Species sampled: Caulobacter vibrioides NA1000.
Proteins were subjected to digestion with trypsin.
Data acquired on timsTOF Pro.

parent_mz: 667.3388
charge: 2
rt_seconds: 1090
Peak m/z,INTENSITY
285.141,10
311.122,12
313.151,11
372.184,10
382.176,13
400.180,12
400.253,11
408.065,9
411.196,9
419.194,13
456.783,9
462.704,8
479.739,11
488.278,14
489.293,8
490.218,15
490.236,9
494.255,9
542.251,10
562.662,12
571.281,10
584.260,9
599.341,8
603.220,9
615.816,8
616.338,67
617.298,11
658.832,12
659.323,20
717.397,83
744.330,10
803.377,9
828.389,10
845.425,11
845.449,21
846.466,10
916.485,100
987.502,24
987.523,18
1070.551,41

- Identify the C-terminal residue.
  Arginine, R.

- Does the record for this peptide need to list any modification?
  Yes. To be listed: deamidation on Q12.

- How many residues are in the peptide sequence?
  Number of residues: 13.

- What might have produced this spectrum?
  1. SASTAAQTQALQ(deam)R (0.95)

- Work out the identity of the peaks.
  - 916.485: y8
- 717.397: y6
- 616.338: y5
- 1070.551: y10-H2O
- 845.449: y7
- 987.523: y9
- 488.278: y4
- 400.180: b5-H2O
- 658.832: parent-NH3²⁺
- 617.298: b7
- 828.389: b9-H2O
- 494.255: y9²⁺